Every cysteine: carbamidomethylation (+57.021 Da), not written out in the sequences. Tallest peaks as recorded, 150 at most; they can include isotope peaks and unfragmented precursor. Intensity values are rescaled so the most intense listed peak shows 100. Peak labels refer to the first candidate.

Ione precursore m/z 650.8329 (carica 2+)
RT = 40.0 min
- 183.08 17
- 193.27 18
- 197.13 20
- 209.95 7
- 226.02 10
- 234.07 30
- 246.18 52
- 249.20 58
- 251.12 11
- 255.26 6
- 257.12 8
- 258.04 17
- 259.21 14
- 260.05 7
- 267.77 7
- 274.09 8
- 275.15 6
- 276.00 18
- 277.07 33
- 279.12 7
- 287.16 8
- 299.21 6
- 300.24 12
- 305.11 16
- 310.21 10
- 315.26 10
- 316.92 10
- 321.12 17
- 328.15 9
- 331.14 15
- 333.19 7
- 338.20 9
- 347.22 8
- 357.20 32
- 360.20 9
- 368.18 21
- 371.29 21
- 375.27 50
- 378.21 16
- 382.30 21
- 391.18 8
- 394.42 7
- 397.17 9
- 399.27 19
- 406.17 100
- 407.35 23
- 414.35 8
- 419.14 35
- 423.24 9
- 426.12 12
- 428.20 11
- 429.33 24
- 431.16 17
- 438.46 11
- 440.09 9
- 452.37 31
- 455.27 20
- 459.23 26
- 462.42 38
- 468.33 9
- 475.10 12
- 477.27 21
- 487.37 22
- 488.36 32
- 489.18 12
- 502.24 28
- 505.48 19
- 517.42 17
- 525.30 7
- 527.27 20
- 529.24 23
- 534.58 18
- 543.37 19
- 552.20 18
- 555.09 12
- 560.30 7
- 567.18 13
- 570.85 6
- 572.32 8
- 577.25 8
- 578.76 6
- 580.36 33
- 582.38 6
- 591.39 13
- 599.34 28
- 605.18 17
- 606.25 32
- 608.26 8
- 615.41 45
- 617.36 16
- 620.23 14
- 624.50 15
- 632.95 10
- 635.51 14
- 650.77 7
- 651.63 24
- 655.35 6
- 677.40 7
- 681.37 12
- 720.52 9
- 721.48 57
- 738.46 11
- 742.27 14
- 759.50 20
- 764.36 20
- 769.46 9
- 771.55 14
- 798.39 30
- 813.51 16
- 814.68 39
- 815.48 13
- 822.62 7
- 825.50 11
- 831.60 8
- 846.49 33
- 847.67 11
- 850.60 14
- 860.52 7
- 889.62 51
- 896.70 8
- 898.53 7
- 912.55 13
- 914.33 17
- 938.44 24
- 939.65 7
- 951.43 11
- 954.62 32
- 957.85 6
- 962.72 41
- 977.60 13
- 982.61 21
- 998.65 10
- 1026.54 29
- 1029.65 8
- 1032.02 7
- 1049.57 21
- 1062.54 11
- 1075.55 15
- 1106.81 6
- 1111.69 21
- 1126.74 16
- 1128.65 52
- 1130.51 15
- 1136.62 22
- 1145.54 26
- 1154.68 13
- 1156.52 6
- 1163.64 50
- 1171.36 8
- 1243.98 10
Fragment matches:
y(3): 347.22
y(4): 462.42
y(7): 721.48
y(9): 962.72
y(10): 1049.57
y(11): 1106.81
y(12): 1163.64
y(12)^2: 582.38
b(5): 452.37
b(6): 580.36
b(7): 681.37
b(10): 954.62
b(12): 1154.68
y(8)-H2O: 831.60
b(9)-NH3: 822.62
b(12)-H2O: 1136.62
Possible peptides:
1. HGGSIQTSADSLK 0.98
Elemental formula: C53H89N17O21
Theoretical neutral mass: 1299.6419 Da
Intensity explained: 15%
Backbone bonds with an ion: 10 of 12
Measured neutral mass: 1299.651 Da
Residues the ladder does not order: S8-A9, S11-L12

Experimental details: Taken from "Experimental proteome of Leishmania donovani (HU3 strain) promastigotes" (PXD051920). Species: Leishmania donovani. Experimental condition: strain: HU3; material: promastigote cells; time: mid-logarithmic growth phase; medium: RPMI with 10% fetal bovine serum and hemin. The proteins had been digested by trypsin. For these measurements the instrument was LTQ Orbitrap Velos. MS2 resolution: low (0.5 m/z tolerance).